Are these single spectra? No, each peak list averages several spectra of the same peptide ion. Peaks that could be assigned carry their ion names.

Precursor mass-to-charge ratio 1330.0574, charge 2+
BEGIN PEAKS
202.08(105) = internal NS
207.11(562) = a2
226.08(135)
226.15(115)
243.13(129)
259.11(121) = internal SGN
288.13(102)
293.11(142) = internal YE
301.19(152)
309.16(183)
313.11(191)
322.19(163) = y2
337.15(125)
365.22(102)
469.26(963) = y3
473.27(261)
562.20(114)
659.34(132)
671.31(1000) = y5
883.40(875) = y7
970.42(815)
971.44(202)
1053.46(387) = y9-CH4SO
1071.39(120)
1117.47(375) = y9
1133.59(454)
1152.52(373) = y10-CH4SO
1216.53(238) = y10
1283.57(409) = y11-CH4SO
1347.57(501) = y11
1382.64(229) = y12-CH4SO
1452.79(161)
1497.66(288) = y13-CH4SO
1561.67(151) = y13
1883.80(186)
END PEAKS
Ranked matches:
1. AYENSFSGNQDVMVM(+15.99)SPDSDFFR | fairly high
Intensity explained: 65%; Source protein: Modulator of FtsH protease HflC (hflC, P0ABC3); Position in protein: 302-324; Protein's organism: Escherichia coli; Residues the ladder does not order: A1-Q10, D11-V12, M15-S16, P17-D18, S19-D20, F22-R23

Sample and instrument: Sample species: Escherichia coli. Frag. method: HCD.